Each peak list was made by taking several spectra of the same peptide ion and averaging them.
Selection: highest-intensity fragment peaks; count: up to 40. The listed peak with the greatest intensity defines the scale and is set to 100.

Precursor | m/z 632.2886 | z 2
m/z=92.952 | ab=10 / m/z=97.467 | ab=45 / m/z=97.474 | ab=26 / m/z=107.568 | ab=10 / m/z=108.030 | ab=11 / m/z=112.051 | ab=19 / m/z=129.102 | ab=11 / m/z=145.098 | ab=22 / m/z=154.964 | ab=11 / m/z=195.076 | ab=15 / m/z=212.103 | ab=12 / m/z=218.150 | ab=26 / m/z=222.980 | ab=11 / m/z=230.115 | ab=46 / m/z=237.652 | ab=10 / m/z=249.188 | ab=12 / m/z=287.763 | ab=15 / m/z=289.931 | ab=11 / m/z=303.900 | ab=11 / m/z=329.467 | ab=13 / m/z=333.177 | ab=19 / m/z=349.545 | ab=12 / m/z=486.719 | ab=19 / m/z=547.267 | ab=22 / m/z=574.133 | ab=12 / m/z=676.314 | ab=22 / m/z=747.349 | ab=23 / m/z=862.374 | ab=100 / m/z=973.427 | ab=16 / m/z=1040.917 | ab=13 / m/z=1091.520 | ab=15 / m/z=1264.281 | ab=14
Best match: ATTQDAEVDDAK
Chance of being right: 99%
Mods: none; Monoisotopic mass: 1262.5626 Da; Backbone bonds with an ion: 6 of 11; Source protein: L-asparaginase 2 (ansB, P00805); Protein positions: 299-310; Taxon: Escherichia coli; Order taken from the database: A1-Q4, V8-D9, A11-K12
Assigned peaks:
m/z=92.952 | ab=10 | assignment=unassigned / m/z=97.467 | ab=45 | assignment=unassigned / m/z=97.474 | ab=26 | assignment=unassigned / m/z=107.568 | ab=10 | assignment=unassigned / m/z=108.030 | ab=11 | assignment=unassigned / m/z=112.051 | ab=19 | assignment=unassigned / m/z=129.102 | ab=11 | assignment=y1-H2O / m/z=145.098 | ab=22 | assignment=a2 / m/z=154.964 | ab=11 | assignment=unassigned / m/z=195.076 | ab=15 | assignment=unassigned / m/z=212.103 | ab=12 | assignment=internal-TQ-H2O / m/z=218.150 | ab=26 | assignment=y2 / m/z=222.980 | ab=11 | assignment=unassigned / m/z=230.115 | ab=46 | assignment=internal-TQ / m/z=237.652 | ab=10 | assignment=unassigned / m/z=249.188 | ab=12 | assignment=unassigned / m/z=287.763 | ab=15 | assignment=unassigned / m/z=289.931 | ab=11 | assignment=unassigned / m/z=303.900 | ab=11 | assignment=unassigned / m/z=329.467 | ab=13 | assignment=unassigned / m/z=333.177 | ab=19 | assignment=y3 / m/z=349.545 | ab=12 | assignment=unassigned / m/z=486.719 | ab=19 | assignment=y9-H2O²⁺ / m/z=547.267 | ab=22 | assignment=y5 / m/z=574.133 | ab=12 | assignment=unassigned / m/z=676.314 | ab=22 | assignment=y6 / m/z=747.349 | ab=23 | assignment=y7 / m/z=862.374 | ab=100 | assignment=y8 / m/z=973.427 | ab=16 | assignment=unassigned / m/z=1040.917 | ab=13 | assignment=unassigned / m/z=1091.520 | ab=15 | assignment=unassigned / m/z=1264.281 | ab=14 | assignment=unassigned

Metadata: Material from Escherichia coli was analysed. The method of fragmentation was HCD.